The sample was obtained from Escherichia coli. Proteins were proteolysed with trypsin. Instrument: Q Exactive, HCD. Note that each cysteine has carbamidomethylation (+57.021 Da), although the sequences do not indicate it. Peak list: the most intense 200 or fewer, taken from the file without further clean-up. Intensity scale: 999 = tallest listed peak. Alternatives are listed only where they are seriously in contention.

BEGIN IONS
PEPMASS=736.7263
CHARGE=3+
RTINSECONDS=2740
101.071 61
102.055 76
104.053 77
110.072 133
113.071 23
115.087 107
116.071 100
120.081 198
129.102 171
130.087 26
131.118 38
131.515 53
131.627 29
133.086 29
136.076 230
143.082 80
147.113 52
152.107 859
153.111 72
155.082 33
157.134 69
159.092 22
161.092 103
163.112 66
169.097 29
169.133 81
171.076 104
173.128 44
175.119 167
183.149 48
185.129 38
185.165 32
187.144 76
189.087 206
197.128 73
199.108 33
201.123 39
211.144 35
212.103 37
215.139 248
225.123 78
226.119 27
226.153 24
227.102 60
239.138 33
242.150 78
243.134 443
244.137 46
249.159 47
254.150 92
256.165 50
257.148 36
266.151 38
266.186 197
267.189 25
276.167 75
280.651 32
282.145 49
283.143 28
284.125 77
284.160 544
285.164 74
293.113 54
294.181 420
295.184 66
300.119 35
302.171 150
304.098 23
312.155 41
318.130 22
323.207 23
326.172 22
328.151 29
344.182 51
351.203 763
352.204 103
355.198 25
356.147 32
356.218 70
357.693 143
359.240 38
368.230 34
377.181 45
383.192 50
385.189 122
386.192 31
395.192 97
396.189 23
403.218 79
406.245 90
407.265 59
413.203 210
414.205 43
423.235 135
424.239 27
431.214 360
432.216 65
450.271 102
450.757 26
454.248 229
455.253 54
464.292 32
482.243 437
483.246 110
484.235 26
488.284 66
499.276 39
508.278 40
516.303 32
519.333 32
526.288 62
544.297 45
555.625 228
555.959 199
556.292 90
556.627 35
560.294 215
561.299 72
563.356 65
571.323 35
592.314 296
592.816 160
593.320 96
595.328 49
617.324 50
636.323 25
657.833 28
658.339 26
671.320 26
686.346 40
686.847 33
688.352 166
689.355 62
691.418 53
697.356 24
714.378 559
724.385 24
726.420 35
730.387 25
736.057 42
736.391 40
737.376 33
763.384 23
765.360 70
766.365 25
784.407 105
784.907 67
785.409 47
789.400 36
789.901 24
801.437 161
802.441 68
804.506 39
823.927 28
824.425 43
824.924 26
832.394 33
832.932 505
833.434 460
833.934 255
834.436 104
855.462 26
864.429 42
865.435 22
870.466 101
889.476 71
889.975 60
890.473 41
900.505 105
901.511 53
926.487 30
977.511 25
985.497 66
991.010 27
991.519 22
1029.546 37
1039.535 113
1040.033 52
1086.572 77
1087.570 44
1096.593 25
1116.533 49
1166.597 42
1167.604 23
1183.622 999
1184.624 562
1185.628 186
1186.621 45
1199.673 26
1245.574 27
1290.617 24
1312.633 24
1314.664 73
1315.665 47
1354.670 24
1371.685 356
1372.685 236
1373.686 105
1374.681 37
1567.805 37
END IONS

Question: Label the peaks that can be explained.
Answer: 175.119 -> y1 +R; 276.167 -> y2 +T; 423.235 -> y3 +F; 560.294 -> y4 +H; 280.651 -> y4 2+; 688.352 -> y5 +Q; 801.437 -> y6 +L; 900.505 -> y7 +V; 450.757 -> y7 2+; 1029.546 -> y8 +E; 1086.572 -> y9 +G; 1183.622 -> y10 +P; 592.314 -> y10 2+; 1314.664 -> y11 +M; 657.833 -> y11 2+; 1371.685 -> y12 +G; 686.346 -> y12 2+; 1567.805 -> y13 +K(cr); 784.407 -> y13 2+; 832.932 -> y14 2+ +P; 889.476 -> y15 2+ +L; 189.087 -> b2 +ST; 302.171 -> b3 +I; 431.214 -> b4 +E; 544.297 -> b5 +L; 671.320 -> y5-NH3; 1166.597 -> y10-NH3; 1354.670 -> y12-NH3; 823.927 -> y14-H2O 2+; 824.425 -> y14-NH3 2+; 171.076 -> b2-H2O; 284.160 -> b3-H2O; 413.203 -> b4-H2O; 526.288 -> b5-H2O; 161.092 -> a2; 403.218 -> a4; 516.303 -> a5; 155.082 -> internal PG; 183.149 -> internal LP-CO; 187.144 -> internal TI-CO; 197.128 -> internal TI-H2O; 211.144 -> internal LP; 215.139 -> internal TI; 225.123 -> internal IE-H2O; 226.153 -> internal K(cr)G-CO; 242.150 -> internal LQ; 243.134 -> internal IE; 254.150 -> internal K(cr)G; 266.186 -> internal PK(cr)-CO; 284.125 -> internal PGE; 294.181 -> internal PK(cr); 326.172 -> internal TIE-H2O; 344.182 -> internal TIE; 351.203 -> internal PK(cr)G; 356.218 -> internal IEL; 383.192 -> internal PGEV; 385.189 -> internal K(cr)GM; 407.265 -> internal LPK(cr); 482.243 -> internal PK(cr)GM; 101.071 -> immonium Q; 102.055 -> immonium E; 104.053 -> immonium M; 110.072 -> immonium H; 120.081 -> immonium F; 244.137 -> internal IE isotope; 267.189 -> internal PK(cr)-CO isotope; 285.164 -> b3-H2O isotope; 295.184 -> internal PK(cr) isotope; 352.204 -> internal PK(cr)G isotope; 386.192 -> internal K(cr)GM isotope; 414.205 -> b4-H2O isotope; 424.239 -> y3 isotope; 432.216 -> b4 isotope; 483.246 -> internal PK(cr)GM isotope; 561.299 -> y4 isotope; 592.816 -> y10 2+ isotope; 593.320 -> y10 2+ 2nd isotope; 658.339 -> y11 2+ isotope; 686.847 -> y12 2+ isotope; 689.355 -> y5 isotope; 784.907 -> y13 2+ isotope; 785.409 -> y13 2+ 2nd isotope; 802.441 -> y6 isotope; 824.924 -> y14-NH3 2+ isotope; 833.434 -> y14 2+ isotope; 833.934 -> y14 2+ 2nd isotope; 834.436 -> y14 2+ 3rd isotope; 889.975 -> y15 2+ isotope; 890.473 -> y15 2+ 2nd isotope; 901.511 -> y7 isotope; 1087.570 -> y9 isotope; 1167.604 -> y10-NH3 isotope; 1184.624 -> y10 isotope; 1185.628 -> y10 2nd isotope; 1186.621 -> y10 3rd isotope; 1315.665 -> y11 isotope; 1372.685 -> y12 isotope; 1373.686 -> y12 2nd isotope; 1374.681 -> y12 3rd isotope

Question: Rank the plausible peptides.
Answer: STIELPK(cr)GMPGEVLQHFTR [90%]

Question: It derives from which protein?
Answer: ATP-dependent RNA helicase DeaD (deaD, Q8XA87), residues 529 to 547.

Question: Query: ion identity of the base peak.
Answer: Ion: y10. m/z: 1183.622. Corresponds to the last 10 residues (PGEVLQHFTR), charge 1+.